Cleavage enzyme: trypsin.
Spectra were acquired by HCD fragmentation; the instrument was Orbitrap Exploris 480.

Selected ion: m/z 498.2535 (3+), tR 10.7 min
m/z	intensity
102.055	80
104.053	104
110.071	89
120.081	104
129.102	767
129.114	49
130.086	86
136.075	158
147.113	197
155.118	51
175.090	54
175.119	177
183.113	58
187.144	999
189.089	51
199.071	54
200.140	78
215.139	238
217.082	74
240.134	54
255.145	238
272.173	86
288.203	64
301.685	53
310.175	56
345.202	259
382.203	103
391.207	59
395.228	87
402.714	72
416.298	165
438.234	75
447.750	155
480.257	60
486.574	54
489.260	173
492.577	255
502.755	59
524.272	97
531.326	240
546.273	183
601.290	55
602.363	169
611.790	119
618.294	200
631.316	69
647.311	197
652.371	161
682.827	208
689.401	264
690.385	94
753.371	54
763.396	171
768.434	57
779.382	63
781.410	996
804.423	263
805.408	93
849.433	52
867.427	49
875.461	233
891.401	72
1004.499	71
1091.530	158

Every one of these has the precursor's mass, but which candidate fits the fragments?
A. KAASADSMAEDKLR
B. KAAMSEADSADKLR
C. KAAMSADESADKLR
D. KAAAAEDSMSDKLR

B. Compare the matched b and y ions: 9 for A, 21 for B, 17 for C and 8 for D.

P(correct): 99%
Identified fragments: y1+ = 175.119, y2+ = 288.203, y3+ = 416.298, y4+ = 531.326, y5+ = 602.363, y5++ = 301.685, y6+ = 689.401, y6++ = 345.202, y7+ = 804.423, y7++ = 402.714, y8+ = 875.461, y8++ = 438.234, y9+ = 1004.499, y9++ = 502.755, y10+ = 1091.530, y10++ = 546.273, y11++ = 611.790, y12++ = 647.311, y13++ = 682.827, b2+ = 200.140, b6+ = 618.294, b2-NH3+ = 183.113, precursor-NH3+++ = 492.577, imm E = 102.055, imm M = 104.053, imm R = 129.114
Probably co-isolated: TIEKETFK (2+, m/z 498.27): y1+ = 147.113, b2+ = 215.139, y3+ = 395.228, y4+ = 524.272, y5+ = 652.371, y6+ = 781.410, b7+ = 849.433